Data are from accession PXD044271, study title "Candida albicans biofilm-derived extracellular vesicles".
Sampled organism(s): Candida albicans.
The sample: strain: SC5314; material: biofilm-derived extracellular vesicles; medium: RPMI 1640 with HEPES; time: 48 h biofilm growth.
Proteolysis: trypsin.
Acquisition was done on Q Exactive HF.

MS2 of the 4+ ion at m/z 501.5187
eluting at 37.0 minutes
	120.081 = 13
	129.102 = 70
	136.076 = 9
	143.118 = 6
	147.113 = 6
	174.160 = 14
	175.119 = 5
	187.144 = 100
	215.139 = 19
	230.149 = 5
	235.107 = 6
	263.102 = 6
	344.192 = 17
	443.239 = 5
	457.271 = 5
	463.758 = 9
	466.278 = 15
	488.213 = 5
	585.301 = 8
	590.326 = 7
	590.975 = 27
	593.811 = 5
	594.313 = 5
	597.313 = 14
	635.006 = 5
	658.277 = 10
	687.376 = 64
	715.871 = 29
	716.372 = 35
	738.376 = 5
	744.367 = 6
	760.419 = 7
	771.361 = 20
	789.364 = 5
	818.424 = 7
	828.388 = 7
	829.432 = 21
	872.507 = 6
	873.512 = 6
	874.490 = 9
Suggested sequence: TIETKPFQDQKPGTSGLR (prob. 0.90)
Modifications: none; Formula: C87H143N25O29; Calculated mass: 2002.0484 Da; Error: -1.3 ppm; Bond coverage: 6 of 17; Source protein: phosphoglucomutase (alpha-D-glucose-1,6-bisphosphate-dependent) (PGM2, A0A1D8PSA9); Location: 8-25; Taxon: Candida albicans; Measured neutral mass: 2002.046 Da; Residues the ladder does not order: T1-I2, E3-K5, P6-F7, Q8-K11, G13-L17
Fragment ions: F immonium = 120.081, y1 = 175.119, a2 = 187.144, b2 = 215.139, int(TK) = 230.149, y7 2+ = 344.192, y9-NH3 2+ = 463.758, int(PFQD) = 488.213, y11-NH3 2+ = 585.301, y6 = 590.326, y11 2+ = 593.811, y11 2+ isotope = 594.313, y7 = 687.376, y13 2+ = 715.871, y13 2+ isotope = 716.372, int(PFQDQK) = 744.367